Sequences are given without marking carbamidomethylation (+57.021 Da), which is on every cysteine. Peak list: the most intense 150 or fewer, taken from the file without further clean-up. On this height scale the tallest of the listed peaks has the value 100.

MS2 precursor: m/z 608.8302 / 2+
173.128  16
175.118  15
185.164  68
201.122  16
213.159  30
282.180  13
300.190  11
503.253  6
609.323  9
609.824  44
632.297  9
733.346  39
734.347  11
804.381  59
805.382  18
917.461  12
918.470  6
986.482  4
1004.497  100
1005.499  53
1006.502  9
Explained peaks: 175.118 (y(1)), 503.253 (y(4)), 632.297 (y(5)), 733.346 (y(6)), 804.381 (y(7)), 917.461 (y(8)), 1004.497 (y(9)), 213.159 (b(2)), 300.190 (b(3)), 986.482 (y(9)-H2O), 282.180 (b(3)-H2O), 185.164 (a(2)), 173.128 (internal-SL-CO), 201.122 (internal-SL), 734.347 (y(6) isotope), 805.382 (y(7) isotope), 918.470 (y(8) isotope), 1005.499 (y(9) isotope), 1006.502 (y(9) 2nd isotope)
Best hit: LVSLATEQAER
How sure: near certain
Precursor mass error: -0.1 ppm
Intensity explained: 90%
Backbone bonds with an ion: 7 of 10
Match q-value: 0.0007
Measured neutral mass: 1215.646 Da

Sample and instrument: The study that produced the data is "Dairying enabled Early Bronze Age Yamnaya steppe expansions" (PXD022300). Digestion of the proteins employed trypsin. MS/MS acquired on Q Exactive HF.